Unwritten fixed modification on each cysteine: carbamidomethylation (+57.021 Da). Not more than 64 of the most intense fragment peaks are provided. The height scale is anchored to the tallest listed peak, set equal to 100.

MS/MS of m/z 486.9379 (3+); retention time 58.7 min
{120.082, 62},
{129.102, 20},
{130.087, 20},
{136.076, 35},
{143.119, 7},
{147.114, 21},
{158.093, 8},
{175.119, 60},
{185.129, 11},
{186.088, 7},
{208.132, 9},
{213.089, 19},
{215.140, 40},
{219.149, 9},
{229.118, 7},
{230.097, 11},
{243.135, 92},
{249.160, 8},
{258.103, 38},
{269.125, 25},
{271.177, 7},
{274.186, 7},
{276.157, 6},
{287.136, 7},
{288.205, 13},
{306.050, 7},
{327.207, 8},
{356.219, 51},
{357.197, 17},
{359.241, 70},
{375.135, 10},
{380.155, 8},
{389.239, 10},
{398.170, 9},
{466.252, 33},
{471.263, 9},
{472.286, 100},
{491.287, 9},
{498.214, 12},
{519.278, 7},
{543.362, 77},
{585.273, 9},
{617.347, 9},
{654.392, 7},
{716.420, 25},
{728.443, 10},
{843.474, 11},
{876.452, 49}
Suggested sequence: LELYPDGQALALR, probability 99%
Intensity explained: 49%; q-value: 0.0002; Protein: Histidinol-phosphate aminotransferase (hisC, Q57AR7); Residues: 59-71; Protein's organism: Brucella abortus; Neutral mass: 1457.792 Da
Fragment assignments:
| m/z | ion |
|---|---|
| 175.119 | y(1) |
| 288.205 | y(2) |
| 359.241 | y(3) |
| 543.362 | y(5) |
| 728.443 | y(7) |
| 843.474 | y(8) |
| 243.135 | b(2) |
| 356.219 | b(3) |
| 519.278 | b(4) |
| 158.093 | y(1)-NH3 |
| 271.177 | y(2)-NH3 |
| 654.392 | y(6)-NH3 |
| 215.140 | a(2) |
| 491.287 | a(4) |
| 185.129 | internal AL |
| 186.088 | internal GQ |
| 213.089 | internal PD |
| 398.170 | internal PDGQ |
| 136.076 | immonium Y |

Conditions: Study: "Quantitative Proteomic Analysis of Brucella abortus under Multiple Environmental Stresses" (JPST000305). The sample is from Brucella abortus. Protein cleavage by trypsin. Spectra were acquired on Q Exactive.